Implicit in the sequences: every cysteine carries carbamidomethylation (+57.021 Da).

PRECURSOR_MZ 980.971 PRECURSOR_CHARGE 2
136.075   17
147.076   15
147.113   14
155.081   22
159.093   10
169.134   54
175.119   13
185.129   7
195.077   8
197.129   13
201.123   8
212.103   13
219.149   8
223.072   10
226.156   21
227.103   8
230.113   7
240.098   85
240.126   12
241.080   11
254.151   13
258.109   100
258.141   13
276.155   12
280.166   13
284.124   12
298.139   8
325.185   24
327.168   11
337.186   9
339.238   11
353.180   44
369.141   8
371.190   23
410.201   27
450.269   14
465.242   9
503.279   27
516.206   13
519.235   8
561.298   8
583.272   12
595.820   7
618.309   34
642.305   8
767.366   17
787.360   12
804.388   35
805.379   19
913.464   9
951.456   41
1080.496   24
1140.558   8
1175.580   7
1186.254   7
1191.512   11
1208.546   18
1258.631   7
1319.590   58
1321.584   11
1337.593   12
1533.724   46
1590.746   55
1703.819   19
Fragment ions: 147.113 y1, 276.155 y2, 503.279 y4, 618.309 y5, 804.388 y6, 951.456 y7, 1080.496 y8, 1208.546 y9, 1337.593 y10, 1533.724 y12, 767.366 y12(2+), 1590.746 y13, 1703.819 y14, 258.109 b2, 371.190 b3, 258.141 y2-H2O, 787.360 y6-NH3, 1191.512 y9-NH3, 1319.590 y10-H2O, 240.098 b2-H2O, 241.080 b2-NH3, 353.180 b3-H2O, 410.201 b4-H2O, 230.113 a2, 155.081 internal GP, 169.134 internal PV-CO, 197.129 internal PV, 254.151 internal GPV, 583.272 internal PVT[Formyl]QE, 159.093 imm W
Proposed sequence: EQLGPVT[Formyl]QEFWDNLEK
Est. probability: 0.90
Other possibilities: n/a
Elemental formula: C88H129N21O30
Calculated monoisotopic mass: 1959.9214 Da
Share of listed intensity explained: 70%
Bond coverage: 12 of 15
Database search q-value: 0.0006
Precursor neutral mass: 1959.927 Da
Residues whose order the peaks leave open: E1-Q2, P5-V6, N13-L14

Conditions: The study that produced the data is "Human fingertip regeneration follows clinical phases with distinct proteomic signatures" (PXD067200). Origin (species): Homo sapiens. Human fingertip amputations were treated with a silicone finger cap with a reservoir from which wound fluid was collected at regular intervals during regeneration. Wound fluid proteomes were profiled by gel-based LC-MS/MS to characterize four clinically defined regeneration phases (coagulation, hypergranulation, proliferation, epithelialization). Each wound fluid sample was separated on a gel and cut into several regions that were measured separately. Sample details: material: wound fluid; clinical group: fingertip amputation wound; treatment: silicone finger cap. The enzyme used for digestion was trypsin. Measured on Q Exactive HF.